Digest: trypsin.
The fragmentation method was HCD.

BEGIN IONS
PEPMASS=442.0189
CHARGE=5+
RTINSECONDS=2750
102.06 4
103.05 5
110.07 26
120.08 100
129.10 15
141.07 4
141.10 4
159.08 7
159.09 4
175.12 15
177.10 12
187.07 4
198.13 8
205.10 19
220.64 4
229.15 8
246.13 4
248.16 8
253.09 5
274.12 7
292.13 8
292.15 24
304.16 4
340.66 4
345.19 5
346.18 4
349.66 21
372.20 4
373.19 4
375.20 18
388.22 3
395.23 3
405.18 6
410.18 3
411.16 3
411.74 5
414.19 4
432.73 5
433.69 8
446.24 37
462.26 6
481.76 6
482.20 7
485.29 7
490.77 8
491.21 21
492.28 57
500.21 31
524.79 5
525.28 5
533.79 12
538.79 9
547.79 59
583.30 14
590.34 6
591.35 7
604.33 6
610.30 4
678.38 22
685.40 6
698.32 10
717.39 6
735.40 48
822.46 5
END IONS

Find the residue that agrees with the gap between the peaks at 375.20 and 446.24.
Gap 71.04: alanine (A), residue mass 71.04.

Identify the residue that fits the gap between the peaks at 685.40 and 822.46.
The spacing of 137.06 matches histidine (H), whose residue mass is 137.06.

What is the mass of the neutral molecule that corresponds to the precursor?
First m/z − 1.00728, then × 5: 2205.058 Da.

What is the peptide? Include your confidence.
- KGWLSLHTGNLDGEDHAAER - very high

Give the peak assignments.
| m/z | ion |
|---|---|
| 547.79 | b10++ |
| 446.24 | y4 |
| 500.21 | y9++ |
| 110.07 | imm(H) |
| 292.15 | y5++ |
| 491.21 | y9-H2O++ |
| 349.66 | y6++ |
| 375.20 | y3 |
| 175.12 | y1 |
| 583.30 | y5 |
| 698.32 | y6 |
| 538.79 | b10-H2O++ |
| 490.77 | b9++ |
| 433.69 | y8-H2O++ |
| 485.29 | b4 |
| 159.08 | internal-TG |
| 481.76 | b9-H2O++ |
| 604.33 | b11++ |
| 405.18 | y7-H2O++ |
| 685.40 | b6 |
| 462.26 | b8++ |
| 253.09 | internal-DH |
| 411.74 | b7++ |
| 822.46 | b7 |
| 372.20 | b3 |
| 187.07 | internal-GE |
| 414.19 | y7++ |
| 141.07 | internal-TG-H2O |
| 102.06 | imm(E) |
| 304.16 | y2 |
| 340.66 | y6-H2O++ |
| 159.09 | imm(W) |
| 410.18 | internal-HTGN |